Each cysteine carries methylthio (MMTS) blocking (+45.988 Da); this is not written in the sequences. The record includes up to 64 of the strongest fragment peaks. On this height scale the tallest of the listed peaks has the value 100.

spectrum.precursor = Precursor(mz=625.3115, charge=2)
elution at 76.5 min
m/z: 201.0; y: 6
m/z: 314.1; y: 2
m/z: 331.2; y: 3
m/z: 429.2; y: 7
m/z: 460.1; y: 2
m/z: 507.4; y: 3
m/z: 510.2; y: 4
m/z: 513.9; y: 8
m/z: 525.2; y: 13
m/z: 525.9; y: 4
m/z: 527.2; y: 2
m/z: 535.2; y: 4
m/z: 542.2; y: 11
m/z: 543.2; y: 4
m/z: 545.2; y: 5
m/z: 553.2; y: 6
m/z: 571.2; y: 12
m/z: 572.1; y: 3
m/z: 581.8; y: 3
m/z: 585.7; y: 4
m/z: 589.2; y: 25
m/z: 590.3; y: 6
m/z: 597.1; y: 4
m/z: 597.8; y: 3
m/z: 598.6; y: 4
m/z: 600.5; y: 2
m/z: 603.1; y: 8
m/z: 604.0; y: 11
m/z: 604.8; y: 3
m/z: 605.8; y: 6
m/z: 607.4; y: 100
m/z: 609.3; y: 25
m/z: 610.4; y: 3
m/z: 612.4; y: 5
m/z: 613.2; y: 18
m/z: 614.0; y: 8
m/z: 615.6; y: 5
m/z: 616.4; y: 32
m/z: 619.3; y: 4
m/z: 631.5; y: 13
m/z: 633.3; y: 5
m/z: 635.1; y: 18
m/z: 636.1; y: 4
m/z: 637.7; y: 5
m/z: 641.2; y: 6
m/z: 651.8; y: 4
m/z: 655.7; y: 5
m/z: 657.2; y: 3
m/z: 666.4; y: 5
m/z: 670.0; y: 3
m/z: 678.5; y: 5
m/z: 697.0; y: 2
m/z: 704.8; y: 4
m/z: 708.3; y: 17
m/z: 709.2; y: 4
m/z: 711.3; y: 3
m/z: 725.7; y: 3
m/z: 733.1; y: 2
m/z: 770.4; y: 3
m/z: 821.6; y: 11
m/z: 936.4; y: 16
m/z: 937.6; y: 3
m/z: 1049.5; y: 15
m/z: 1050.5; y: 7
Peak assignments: 331.2 (y3), 460.1 (y4), 609.3 (y5), 708.3 (y6), 936.4 (y8), 1049.5 (y9), 429.2 (b4), 542.2 (b5), 641.2 (b6), 525.2 (y9^2 or b5-NH3), 616.4 (p-H2O^2), 543.2 (b5 isotope), 610.4 (y5 isotope), 709.2 (y6 isotope), 937.6 (y8 isotope), 1050.5 (y9 isotope)
Sequence: AEIDLVCELAK
Estimated probability: 0.99
PTMs: only the fixed ones | Calculated monoisotopic mass: 1248.6094 Da | Precursor mass error: -0.8 ppm | Intensity explained: 31% | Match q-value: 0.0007 | Protein's organism: Homo sapiens | Precursor neutral mass: 1248.608 Da | Order not shown by the fragments: A1-E2, L9-K11

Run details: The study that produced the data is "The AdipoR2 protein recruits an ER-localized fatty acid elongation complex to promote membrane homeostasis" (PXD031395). The study covers Caenorhabditis elegans and Homo sapiens. The sample: material: whole worms; genotype: HA::PAQR-2 (endogenous tag); extract: anti-HA immunoprecipitate; method: Orbitrap Fusion, CID ion trap. The digestion used trypsin. Fragmentation mode: CID. MS2 resolution: low (0.5 m/z tolerance).